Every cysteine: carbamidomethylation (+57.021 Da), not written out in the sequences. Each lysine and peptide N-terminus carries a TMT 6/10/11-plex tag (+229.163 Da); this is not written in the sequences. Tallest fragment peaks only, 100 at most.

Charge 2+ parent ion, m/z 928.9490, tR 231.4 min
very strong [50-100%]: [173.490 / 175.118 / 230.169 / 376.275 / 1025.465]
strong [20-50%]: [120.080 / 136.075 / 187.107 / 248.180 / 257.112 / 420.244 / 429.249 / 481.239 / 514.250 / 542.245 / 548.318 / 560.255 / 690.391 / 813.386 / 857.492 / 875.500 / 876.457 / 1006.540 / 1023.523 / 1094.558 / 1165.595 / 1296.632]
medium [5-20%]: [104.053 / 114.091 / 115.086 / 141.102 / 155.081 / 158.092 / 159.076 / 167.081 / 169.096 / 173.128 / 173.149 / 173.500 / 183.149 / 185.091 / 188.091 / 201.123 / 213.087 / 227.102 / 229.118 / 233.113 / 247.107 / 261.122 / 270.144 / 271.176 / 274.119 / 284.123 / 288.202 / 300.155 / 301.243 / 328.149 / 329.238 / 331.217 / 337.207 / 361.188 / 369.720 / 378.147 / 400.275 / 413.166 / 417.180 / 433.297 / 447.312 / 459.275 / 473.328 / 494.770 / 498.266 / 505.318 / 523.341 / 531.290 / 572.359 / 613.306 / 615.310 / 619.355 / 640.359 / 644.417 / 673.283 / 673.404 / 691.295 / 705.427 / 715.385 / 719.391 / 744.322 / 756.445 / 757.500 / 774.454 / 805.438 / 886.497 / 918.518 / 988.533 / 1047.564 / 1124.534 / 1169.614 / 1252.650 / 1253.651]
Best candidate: DAEM[+15.9949]AAFGEAAPYLR, probability 0.90
Modified residues: oxidation on M4
Theoretical neutral mass: 1855.8977 Da
Precursor error: -7.7 ppm
Matched intensity: 28%
Precursor neutral mass: 1855.883 Da
Ion assignments: 104.05 -> imm M; 120.08 -> imm F; 136.08 -> imm Y; 158.09 -> y1-NH3; 175.12 -> y1; 230.17 -> intact tag; 271.18 -> y2-NH3; 288.20 -> y2; 531.29 -> y4-NH3; 548.32 -> y4; 619.36 -> y5; 690.39 -> y6; 876.46 -> y8; 1023.52 -> y9; 1094.56 -> y10; 1165.60 -> y11

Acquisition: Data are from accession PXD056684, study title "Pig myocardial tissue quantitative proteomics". The sample was prepared from Sus scrofa domesticus. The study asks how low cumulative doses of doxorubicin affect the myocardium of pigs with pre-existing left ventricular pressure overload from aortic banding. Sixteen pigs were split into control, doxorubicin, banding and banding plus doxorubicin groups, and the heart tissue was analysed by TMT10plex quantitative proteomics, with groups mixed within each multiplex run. Experimental condition: strain: Large White; material: myocardial tissue. Protein cleavage by trypsin. The instrument in this experiment was Orbitrap Fusion; ions were fragmented by HCD.